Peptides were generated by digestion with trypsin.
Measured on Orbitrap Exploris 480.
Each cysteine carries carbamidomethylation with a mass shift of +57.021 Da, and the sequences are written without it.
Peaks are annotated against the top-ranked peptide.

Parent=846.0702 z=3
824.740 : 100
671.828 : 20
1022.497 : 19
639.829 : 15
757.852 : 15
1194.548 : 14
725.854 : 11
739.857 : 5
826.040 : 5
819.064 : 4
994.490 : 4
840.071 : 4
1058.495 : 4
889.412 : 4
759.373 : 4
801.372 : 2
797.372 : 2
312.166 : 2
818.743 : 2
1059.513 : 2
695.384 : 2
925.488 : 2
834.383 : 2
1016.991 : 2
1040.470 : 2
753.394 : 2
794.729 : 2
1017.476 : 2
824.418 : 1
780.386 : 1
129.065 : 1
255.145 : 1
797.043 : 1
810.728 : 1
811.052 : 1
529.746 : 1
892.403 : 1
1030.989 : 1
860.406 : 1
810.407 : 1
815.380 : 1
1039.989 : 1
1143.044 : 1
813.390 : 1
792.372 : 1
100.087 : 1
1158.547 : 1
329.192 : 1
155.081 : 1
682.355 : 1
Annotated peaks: no ion series assigned
Ranked matches: no confident match
Neutral mass: 2535.189 Da